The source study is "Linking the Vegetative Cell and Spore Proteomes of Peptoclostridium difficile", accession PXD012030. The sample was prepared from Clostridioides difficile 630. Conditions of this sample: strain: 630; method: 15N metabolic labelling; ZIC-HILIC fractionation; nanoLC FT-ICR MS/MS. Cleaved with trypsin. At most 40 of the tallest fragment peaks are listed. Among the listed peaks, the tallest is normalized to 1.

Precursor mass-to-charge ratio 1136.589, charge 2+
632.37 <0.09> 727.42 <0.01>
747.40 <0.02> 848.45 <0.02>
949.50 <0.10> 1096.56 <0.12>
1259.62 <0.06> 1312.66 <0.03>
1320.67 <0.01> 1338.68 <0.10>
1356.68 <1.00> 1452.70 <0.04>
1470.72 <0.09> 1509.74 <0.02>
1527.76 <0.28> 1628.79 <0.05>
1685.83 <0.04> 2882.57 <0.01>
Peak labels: 632.37 y6+ | 727.42 b8-H2O+ | 747.40 y7+ | 848.45 y8+ | 949.50 y9+ | 1096.56 y10+ | 1259.62 y11+ | 1338.68 y12-H2O+ | 1356.68 y12+ | 1452.70 y13-H2O+ | 1470.72 y13+ | 1509.74 y14-H2O+ | 1527.76 y14+ | 1628.79 y15+ | 1685.83 y16+
Proposed sequence: VVIFGAGTGNPYFTTDTTAALR, probability 99%
Molecular formula: C103H158N26O32
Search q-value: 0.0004
Source protein: Uridylate kinase (pyrH, Q185S7)
Position in protein: 126-147
Species: Clostridioides difficile
Residues the ladder does not order: V1-A6, T17-R22